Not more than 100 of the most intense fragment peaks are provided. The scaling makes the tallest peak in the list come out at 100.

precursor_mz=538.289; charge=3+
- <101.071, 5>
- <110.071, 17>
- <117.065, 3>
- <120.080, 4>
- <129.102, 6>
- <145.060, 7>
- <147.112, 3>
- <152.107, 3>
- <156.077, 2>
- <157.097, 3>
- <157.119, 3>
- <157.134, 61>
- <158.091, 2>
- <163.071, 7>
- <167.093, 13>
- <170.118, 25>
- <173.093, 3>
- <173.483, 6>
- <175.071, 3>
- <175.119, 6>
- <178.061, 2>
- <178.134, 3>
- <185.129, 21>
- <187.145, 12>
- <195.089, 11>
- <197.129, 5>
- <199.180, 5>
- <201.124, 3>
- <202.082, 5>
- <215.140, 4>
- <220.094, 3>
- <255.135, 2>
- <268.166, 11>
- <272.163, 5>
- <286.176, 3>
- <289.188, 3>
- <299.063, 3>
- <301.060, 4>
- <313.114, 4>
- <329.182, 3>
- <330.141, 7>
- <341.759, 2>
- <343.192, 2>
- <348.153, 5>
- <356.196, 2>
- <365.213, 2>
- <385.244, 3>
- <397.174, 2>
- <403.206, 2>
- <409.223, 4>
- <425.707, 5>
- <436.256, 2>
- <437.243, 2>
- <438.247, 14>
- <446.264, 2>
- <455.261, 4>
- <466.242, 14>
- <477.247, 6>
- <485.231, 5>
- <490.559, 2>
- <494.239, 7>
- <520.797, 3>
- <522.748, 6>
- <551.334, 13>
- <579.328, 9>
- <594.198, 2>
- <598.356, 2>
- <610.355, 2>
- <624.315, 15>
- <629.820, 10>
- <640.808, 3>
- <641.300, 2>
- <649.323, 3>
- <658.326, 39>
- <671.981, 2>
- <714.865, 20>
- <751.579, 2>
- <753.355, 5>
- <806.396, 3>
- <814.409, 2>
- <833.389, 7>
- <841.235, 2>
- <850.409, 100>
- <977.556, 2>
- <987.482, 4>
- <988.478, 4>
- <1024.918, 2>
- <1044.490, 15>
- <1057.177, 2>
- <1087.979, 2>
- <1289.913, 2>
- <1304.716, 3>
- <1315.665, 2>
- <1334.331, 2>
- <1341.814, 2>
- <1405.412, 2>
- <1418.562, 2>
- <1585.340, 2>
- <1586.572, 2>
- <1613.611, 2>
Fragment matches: [(175.119, "y(1)"), (477.247, "y(4)"), (624.315, "y(5)"), (753.355, "y(6)"), (850.409, "y(7)"), (425.707, "y(7)^2"), (987.482, "y(8)"), (494.239, "y(8)^2"), (1044.490, "y(9)"), (522.748, "y(9)^2"), (629.820, "y(10)^2"), (658.326, "y(11)^2"), (714.865, "y(12)^2"), (185.129, "b(2)"), (158.091, "y(1)-17"), (833.389, "y(7)-17"), (485.231, "y(8)-18^2"), (649.323, "y(11)-18^2"), (157.134, "a(2)"), (167.093, "int GH-28"), (195.089, "int GH"), (272.163, "int GK(hib)"), (329.182, "int GK(hib)G"), (385.244, "int IGK(hib)"), (409.223, "int K(hib)GH"), (466.242, "int GK(hib)GH"), (110.071, "Imm-H"), (120.080, "Imm-F"), (988.478, "y(8) M+1")]
Top candidate: ALIGK(hib)GHPEFSTNR, probable
PTMs: hydroxyisobutyrylation on K5
Elemental formula: C71H113N21O22
Bond coverage: 10 of 13
Source protein: Ubiquitin carboxyl-terminal hydrolase 5 (Usp5, P56399)
Measured neutral mass: 1611.845 Da

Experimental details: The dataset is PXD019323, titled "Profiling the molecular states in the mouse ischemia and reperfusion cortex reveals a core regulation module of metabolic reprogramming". The sample material stems from Mus musculus. Proteolysis was carried out with trypsin. MS/MS on Q Exactive Plus, fragmentation by HCD.